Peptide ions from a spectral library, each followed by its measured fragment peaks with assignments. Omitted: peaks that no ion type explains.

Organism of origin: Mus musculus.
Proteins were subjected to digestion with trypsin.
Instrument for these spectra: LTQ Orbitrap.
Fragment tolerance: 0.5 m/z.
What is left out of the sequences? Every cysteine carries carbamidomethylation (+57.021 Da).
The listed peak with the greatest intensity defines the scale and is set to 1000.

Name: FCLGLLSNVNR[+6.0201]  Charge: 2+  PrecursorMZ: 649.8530
308.2 / 534 (b2)
421.3 / 150 (b3)
591.5 / 213 (b5)
595.4 / 1000 (y5)
704.6 / 311 (b6)
708.7 / 696 (y6)
878.6 / 798 (y8)
991.5 / 803 (y9)
992.7 / 245 (y9 13C)
Probability correct: 0.99